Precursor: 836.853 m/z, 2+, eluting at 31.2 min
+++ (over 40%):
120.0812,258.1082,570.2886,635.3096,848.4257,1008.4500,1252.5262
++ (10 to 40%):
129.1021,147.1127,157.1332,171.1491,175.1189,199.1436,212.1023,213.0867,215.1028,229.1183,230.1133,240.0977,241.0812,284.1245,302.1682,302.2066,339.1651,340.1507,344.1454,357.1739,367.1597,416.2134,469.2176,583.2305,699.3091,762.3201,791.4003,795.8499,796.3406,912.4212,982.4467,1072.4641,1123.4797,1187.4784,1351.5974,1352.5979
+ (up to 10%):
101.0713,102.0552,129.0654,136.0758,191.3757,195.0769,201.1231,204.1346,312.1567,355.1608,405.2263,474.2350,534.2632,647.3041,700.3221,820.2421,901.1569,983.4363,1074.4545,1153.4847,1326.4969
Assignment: QEVEDC[+57.0215]GGVTEFM[+15.9949]R
Match probability: 0.99
Also possible: nothing close
Modifications: carbamidomethylation on C6 and oxidation on M13
Intensity explained: 52%
Cleavages seen: 8 of 13
Protein's organism: Phaeodactylum tricornutum
Measured neutral mass: 1671.691 Da
Order taken from the database: Q1-E2, G7-V9, T10-E11, F12-M13
Labelled peaks: 101.07 a1, 102.06 imm. E, 120.08 imm. F, 175.12 y1, 230.11 a2, 240.10 b2-H2O, 241.08 b2-NH3, 258.11 b2, 339.17 b3-H2O, 340.15 b3-NH3, 344.15 internal VED, 357.17 b3, 405.23 y3-CH4SO, 469.22 y3, 534.26 y4-CH4SO, 583.23 b5-H2O, 635.31 y5-CH4SO, 699.31 y5, 791.40 y7-CH4SO, 848.43 y8-CH4SO, 912.42 y8, 1008.45 y9-CH4SO, 1072.46 y9, 1123.48 y10-CH4SO, 1187.48 y10, 1252.53 y11-CH4SO, 1351.60 y12-CH4SO, 1352.60 y12-CH4SO 13C

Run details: Sample: Phaeodactylum tricornutum. 20 µg protein stacked in NuPAGE gel, in-gel trypsin digestion, tip-based strong cation exchange into 4 fractions, C18 desalting; nanoLC (Reprosil C18, 140 min gradient) on Q Exactive HF, data-dependent MS/MS. Experimental condition: strain: Pt1 CCMP2561; material: cells; time: 7 days. The digesting enzyme was trypsin. Instrument: Q Exactive HF (fragmentation by HCD).